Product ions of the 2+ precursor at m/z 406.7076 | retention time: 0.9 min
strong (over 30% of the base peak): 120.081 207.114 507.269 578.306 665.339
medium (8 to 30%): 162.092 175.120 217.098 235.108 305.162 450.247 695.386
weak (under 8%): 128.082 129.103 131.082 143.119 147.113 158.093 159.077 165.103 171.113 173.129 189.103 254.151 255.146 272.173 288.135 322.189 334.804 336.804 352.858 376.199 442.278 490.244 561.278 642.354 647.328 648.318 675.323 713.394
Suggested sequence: FSAGGAFR
Confidence in the match: almost certain
Modifications: none | Monoisotopic mass: 811.3977 Da | Matched intensity: 84% | Bond coverage: 6 of 7 | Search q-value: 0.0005 | Order taken from the database: G5-A6
Ions assigned:
120.081: F immonium
578.306: y6
665.339: y7
507.269: y5
207.114: a2
217.098: b2-H2O
235.108: b2
450.247: y4
175.120: y1
305.162: y2-NH3
647.328: y7-H2O
288.135: b3-H2O
131.082: int SA-CO
561.278: y6-NH3
648.318: y7-NH3
159.077: int SA
158.093: y1-NH3
376.199: y3-NH3
490.244: y5-NH3
322.189: y2

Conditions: Source organism: Sus scrofa domesticus. Experimental condition: strain: IPEC-J2; material: cells; genotype: overexpression of Flag-BIRC6-236aa; treatment: TGEV infection; dose: 1 MOI; time: 12 h after infection; extract: anti-Flag immunoprecipitate. The enzyme used for digestion was trypsin. The fragmentation method was HCD, and the measurements were made on Orbitrap Fusion Lumos.